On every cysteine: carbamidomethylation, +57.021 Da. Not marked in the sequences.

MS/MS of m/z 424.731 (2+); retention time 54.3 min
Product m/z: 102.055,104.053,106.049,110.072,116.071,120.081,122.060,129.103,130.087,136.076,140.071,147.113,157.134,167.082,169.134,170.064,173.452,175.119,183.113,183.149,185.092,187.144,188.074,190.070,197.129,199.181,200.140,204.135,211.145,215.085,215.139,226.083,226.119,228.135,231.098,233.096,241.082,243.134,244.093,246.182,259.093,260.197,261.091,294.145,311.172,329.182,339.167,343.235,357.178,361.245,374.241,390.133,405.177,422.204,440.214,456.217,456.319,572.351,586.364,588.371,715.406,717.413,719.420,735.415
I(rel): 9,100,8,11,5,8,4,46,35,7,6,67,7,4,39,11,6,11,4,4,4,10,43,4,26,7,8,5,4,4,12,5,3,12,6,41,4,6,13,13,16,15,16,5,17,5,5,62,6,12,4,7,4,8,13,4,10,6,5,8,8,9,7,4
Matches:
  MENLTIK 98%
Mods: none | Chemical formula: C36H65N9O12S | Monoisotopic mass: 847.4473 Da | Matched intensity: 63% | Cleavages seen: 5 of 6 | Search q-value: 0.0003 | From protein: ATP--cob(I)alamin adenosyltransferase (HMPREF0397_1337, D5RDQ2) | Organism: Fusobacterium nucleatum | Precursor neutral mass: 847.447 Da | Stretches of unproven order: N3-L4
Fragment annotation:
Imm-M 104.053
y(1) 147.113
y(3)-H2O 343.235
y(1)-H2O 129.103
a(2) 233.096
y(1)-NH3 130.087
internal LT-H2O 197.129
internal NLT-H2O 311.172
b(2) 261.091
y(2) 260.197
internal EN 244.093
internal NL 228.135
y(3) 361.245
internal LT 215.139
y(4)-H2O 456.319
internal LT-CO 187.144
y(6) 717.413
Imm-E 102.055
y(5) 588.371
internal NL-CO 200.140
internal ENL 357.178
internal NLT 329.182
internal EN-H2O 226.083
internal ENL-H2O 339.167

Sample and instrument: The sample derives from Fusobacterium nucleatum subsp. nucleatum ATCC 23726. Recorded for this sample: strain: ATCC 23726; material: cells; genome: NZ_CP028109.1. The protease here was trypsin. Mass spectrometer Orbitrap Fusion, fragmentation HCD.